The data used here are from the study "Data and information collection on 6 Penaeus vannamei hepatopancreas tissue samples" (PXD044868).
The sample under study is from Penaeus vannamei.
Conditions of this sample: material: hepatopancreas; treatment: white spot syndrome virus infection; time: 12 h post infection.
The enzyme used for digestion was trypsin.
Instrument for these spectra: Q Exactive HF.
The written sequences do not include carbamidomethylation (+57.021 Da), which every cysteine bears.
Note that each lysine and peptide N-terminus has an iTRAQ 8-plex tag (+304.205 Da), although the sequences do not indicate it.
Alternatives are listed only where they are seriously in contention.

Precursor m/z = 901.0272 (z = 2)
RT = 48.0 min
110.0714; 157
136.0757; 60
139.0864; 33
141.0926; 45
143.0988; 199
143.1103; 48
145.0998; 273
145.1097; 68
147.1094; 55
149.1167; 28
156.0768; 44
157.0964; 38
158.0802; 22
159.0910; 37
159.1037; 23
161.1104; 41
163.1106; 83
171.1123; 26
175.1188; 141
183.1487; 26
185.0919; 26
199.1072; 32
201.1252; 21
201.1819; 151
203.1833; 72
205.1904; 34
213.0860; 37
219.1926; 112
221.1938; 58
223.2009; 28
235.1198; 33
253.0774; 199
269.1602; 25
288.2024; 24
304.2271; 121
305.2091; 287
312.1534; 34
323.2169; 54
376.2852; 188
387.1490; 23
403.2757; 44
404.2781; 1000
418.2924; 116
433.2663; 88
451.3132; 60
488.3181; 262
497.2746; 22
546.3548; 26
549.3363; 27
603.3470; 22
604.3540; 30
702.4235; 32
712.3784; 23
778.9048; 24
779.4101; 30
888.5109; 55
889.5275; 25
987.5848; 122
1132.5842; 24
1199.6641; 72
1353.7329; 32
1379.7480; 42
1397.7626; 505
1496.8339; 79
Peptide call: VPTPDVSVVDLTVR
Chance of being right: 0.99
Chemical formula: C73[13C]7H137N20[15N]O25; Precursor error: +5.5 ppm; Matched intensity: 45%; Backbone bonds with an ion: 8 of 13; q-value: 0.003; Precursor neutral mass: 1800.040 Da
Interpreted peaks: 175.1188 (y1 +R), 488.3181 (y4 +LTV), 603.3470 (y5 +D), 702.4235 (y6 +V), 888.5109 (y8 +SV), 987.5848 (y9 +V), 1199.6641 (y11 +PD), 1397.7626 (y13 +PT), 404.2781 (b1 +V), 1379.7480 (y13-H2O), 376.2852 (a1), 171.1123 (int. PT-CO), 185.0919 (int. PD-CO), 199.1072 (int. PT), 201.1252 (int. TV), 213.0860 (int. PD), 312.1534 (int. PDV)